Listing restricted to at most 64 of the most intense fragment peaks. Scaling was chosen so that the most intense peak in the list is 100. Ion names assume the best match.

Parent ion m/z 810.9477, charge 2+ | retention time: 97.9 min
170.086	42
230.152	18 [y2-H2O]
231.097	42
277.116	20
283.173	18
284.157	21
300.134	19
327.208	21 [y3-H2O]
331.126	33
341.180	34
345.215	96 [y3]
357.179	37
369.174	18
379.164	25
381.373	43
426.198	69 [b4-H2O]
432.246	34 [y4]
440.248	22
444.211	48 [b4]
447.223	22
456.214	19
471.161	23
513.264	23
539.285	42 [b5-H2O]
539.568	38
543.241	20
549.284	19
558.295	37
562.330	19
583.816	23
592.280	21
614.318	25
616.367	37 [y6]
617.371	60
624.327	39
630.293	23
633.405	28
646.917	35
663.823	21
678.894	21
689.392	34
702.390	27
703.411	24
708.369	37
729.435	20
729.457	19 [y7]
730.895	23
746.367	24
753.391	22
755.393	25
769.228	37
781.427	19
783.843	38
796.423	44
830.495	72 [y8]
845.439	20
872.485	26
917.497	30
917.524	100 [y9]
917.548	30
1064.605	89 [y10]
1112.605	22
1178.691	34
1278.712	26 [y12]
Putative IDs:
  DINTLFSTIALSPTK (firm)
Mods: none; Elemental formula: C73H121N17O24; Theoretical neutral mass: 1619.8770 Da; Matched intensity: 32%; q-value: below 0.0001; Source protein: ATPase synthesis protein 25, mitochondrial (atp25, Q09726); Measured neutral mass: 1619.881 Da

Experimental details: Source species: Schizosaccharomyces pombe 927. Sample details: material: mitochondria; extract: anti-cMyc immunoprecipitate. Digested with trypsin. The peptides were measured on timsTOF Pro.